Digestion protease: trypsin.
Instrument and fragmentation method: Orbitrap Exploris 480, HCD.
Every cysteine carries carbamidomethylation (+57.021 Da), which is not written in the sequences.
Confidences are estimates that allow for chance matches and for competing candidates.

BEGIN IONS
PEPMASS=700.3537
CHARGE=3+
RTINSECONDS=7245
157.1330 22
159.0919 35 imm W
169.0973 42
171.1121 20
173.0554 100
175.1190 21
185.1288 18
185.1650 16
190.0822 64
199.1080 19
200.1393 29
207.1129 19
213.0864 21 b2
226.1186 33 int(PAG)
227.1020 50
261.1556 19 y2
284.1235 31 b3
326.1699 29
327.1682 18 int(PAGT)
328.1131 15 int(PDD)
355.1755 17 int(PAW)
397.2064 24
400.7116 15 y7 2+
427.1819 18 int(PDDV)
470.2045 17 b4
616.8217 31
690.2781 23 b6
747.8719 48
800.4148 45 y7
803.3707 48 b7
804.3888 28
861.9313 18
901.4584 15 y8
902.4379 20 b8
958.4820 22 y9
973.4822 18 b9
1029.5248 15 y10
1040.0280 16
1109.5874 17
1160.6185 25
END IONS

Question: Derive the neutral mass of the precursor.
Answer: 2098.039 Da, from (m/z − 1.00728) × 3.

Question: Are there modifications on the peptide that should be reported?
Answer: No, none.

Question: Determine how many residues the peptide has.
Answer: It contains 20 residues.

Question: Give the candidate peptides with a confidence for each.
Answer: DPAWYGLVAPAGTPDDVINK (almost certain)

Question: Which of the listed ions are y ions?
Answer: y2, y7, y8, y9 and y10.

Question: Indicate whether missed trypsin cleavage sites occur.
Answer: None.

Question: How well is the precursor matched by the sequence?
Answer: m/z calculated: 700.3530. Resulting error: +1.0 ppm.

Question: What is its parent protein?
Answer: Extra-cytoplasmic Solute Receptor protein (bug, Q1LR19), residues 250 to 269.